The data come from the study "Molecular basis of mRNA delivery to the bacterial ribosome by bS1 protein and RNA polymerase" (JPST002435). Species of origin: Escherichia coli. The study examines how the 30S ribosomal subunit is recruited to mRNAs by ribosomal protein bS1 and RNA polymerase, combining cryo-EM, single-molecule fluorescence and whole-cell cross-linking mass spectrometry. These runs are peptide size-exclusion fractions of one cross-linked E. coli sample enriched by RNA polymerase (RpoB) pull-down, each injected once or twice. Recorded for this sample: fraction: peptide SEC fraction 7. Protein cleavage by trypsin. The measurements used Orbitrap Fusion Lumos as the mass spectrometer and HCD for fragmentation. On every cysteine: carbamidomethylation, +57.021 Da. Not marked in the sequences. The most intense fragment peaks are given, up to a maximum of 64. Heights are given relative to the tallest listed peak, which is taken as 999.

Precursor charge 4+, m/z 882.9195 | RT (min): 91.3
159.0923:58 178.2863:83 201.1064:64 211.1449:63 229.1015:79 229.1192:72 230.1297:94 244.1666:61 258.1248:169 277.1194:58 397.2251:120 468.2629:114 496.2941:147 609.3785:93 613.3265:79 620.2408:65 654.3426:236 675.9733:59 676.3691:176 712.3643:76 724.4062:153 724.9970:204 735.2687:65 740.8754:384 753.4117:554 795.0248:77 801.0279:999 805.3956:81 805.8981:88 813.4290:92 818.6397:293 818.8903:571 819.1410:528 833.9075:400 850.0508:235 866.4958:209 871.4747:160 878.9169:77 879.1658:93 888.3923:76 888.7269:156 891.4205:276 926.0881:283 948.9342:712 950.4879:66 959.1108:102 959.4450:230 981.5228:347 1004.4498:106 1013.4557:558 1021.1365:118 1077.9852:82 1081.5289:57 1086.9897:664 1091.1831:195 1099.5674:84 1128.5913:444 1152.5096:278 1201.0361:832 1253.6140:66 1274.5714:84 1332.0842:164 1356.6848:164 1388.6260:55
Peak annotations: 244.1666 -> y2; 676.3691 -> y6; 813.4290 -> y7; 950.4879 -> y8; 1081.5289 -> y9; 1253.6140 -> y11; 712.3643 -> y13²⁺; 740.8754 -> y14²⁺; 805.3956 -> y15²⁺; 833.9075 -> y16²⁺; 891.4205 -> y17²⁺; 948.9342 -> y18²⁺; 1013.4557 -> y19²⁺; 675.9733 -> y19³⁺; 1086.9897 -> y20²⁺; 724.9970 -> y20³⁺; 1152.5096 -> y21²⁺; 1201.0361 -> y22²⁺; 801.0279 -> y22³⁺; 1274.5714 -> y23²⁺; 850.0508 -> y23³⁺; 1332.0842 -> y24²⁺; 888.3923 -> y24³⁺; 1388.6260 -> y25²⁺; 926.0881 -> y25³⁺; 959.1108 -> y26³⁺; 1021.1365 -> y27³⁺; 1091.1831 -> y29³⁺; 818.6397 -> y29⁴⁺; 258.1248 -> b2; 468.2629 -> b4; 654.3426 -> b5; 753.4117 -> b6; 866.4958 -> b7; 981.5228 -> b8; 1128.5913 -> b9; 1356.6848 -> b11; 1004.4498 -> y19-H2O²⁺; 1077.9852 -> y20-H2O²⁺; 230.1297 -> a2; 201.1064 -> internal PM-CO; 211.1449 -> internal PL; 229.1015 -> internal PM; 229.1192 -> internal ID; 277.1194 -> internal FE; 397.2251 -> internal PLW; 496.2941 -> internal PLWV; 609.3785 -> internal PLWVI; 620.2408 -> internal PMFED; 724.4062 -> internal PLWVID; 735.2687 -> internal PMFEDD; 159.0923 -> immonium W; 805.8981 -> y15²⁺+i; 818.8903 -> y29⁴⁺+i; 819.1410 -> y29⁴⁺+2i; 888.7269 -> y24³⁺+i; 959.4450 -> y26³⁺+i
ID: WAPLWVIDFPMFEDDGEGGLTAMHHPFTSPK
P(correct): 99%
Runners-up: none close
Mods: none | Precursor mass error: +4.8 ppm | Matched intensity: 95% | Neutral mass: 3527.649 Da | Order taken from the database: W1-A2, P3-L4, G19-L20, T21-A22, P26-S29, P30-K31